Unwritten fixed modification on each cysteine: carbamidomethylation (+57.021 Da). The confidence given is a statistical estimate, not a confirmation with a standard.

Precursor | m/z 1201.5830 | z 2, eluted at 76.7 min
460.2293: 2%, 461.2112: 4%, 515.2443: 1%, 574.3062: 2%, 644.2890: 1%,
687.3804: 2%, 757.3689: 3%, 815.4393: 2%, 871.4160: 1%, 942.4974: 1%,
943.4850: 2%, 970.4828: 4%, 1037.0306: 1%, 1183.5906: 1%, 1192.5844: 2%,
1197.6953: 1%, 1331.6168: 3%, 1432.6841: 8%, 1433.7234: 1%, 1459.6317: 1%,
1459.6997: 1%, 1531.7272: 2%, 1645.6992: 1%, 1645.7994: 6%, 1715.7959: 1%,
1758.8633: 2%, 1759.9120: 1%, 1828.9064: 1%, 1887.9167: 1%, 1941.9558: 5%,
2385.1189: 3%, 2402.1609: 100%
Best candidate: DTLGQEINVTCEVQQLLGNN(+0.98)R 55%; alternatively DTLGQEINVTCEVQQLLGN(+0.98)NR 40%
Localization is not certain.
Protein: ATP synthase subunit beta, chloroplastic (atpB, P19366); Location: 53-73; Organism: Arabidopsis thaliana; Observed mass: 2401.151 Da
Labelled peaks (top candidate):
2402.1609 precursor
1432.6841 y12
1645.7994 y14
1941.9558 b17
461.2112 y4
970.4828 b9
1331.6168 y11
757.3689 b7
687.3804 y6
574.3062 y5
815.4393 y7
1531.7272 y13
1192.5844 precursor-H2O²⁺
943.4850 y8
1758.8633 y15
1887.9167 y16
644.2890 b6
515.2443 b5
871.4160 b8
1828.9064 b16
1715.7959 b15
1459.6997 b13
942.4974 a9

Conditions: Taxonomy: Arabidopsis thaliana. Digestion: trypsin. MS instrument: TripleTOF 5600.